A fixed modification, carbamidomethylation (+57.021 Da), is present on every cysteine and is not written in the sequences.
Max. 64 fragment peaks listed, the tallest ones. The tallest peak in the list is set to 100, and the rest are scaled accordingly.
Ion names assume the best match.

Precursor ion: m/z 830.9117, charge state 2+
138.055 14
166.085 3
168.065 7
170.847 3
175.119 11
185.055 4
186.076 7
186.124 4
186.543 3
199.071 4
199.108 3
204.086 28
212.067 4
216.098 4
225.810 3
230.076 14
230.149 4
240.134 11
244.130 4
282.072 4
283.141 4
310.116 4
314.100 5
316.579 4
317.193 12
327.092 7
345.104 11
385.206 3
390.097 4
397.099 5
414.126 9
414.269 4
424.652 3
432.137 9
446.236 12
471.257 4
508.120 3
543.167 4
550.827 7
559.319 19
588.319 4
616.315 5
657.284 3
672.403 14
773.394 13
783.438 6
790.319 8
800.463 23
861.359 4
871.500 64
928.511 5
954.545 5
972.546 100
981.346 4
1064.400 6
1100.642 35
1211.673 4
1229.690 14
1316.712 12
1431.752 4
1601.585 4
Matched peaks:
- y1 +R, 175.119
- y3 +AA, 317.193
- y4 +E, 446.236
- y5 +I, 559.319
- y6 +I, 672.403
- y7 +Q, 800.463
- y8 +A, 871.500
- y9 +T, 972.546
- y10 +K, 1100.642
- y10^2, 550.827
- y11 +E, 1229.690
- y12 +S, 1316.712
- y13 +D, 1431.752
- y14^2 +N, 773.394
- b2 +DN, 230.076
- b3 +D, 345.104
- b4 +S, 432.137
- b7 +EKT, 790.319
- b8 +A, 861.359
- y7-NH3, 783.438
- y9-H2O, 954.545
- y11-H2O, 1211.673
- b2-H2O, 212.067
- b3-H2O, 327.092
- b4-H2O, 414.126
- b5-H2O, 543.167
- int(KT), 230.149
- int(IEAA), 385.206
Interpretation: DNDSEKTAQIIEAAR
Estimated probability: 99%
Lower-ranked matches: none in contention
Modifications: none; Calculated mass: 1659.8064 Da; Mass error: +1.5 ppm; Backbone bonds with an ion: 13 of 14; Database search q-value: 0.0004; Organism: Caenorhabditis elegans; Observed mass: 1659.809 Da; Termini: one end was not made by the enzyme; Stretches of unproven order: none

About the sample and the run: The specimen is from Caenorhabditis elegans. Meiotic nuclei isolated from young adults; anti-HA immunoprecipitation of SYP-4::HA, SDS-PAGE, in-gel trypsin or chymotrypsin digestion; nanoLC C18 (HSS T3) coupled to Orbitrap Fusion Lumos, positive mode, data-dependent MS/MS; Mascot search with phospho (STY). Recorded for this sample: strain: syp-4::ha(ie29); gfp::cosa-1(meIs8); genotype: HA-tagged SYP-4, GFP-tagged COSA-1; material: meiotic nuclei from germline; time: young adult (48 hours after L1); medium: peptone-enriched nematode growth medium with E. coli OP50; treatment: bait: anti-HA antibody (SYP-4::HA); extract: anti-HA immunoprecipitation, in-gel digestion. Digestion was done with chymotrypsin.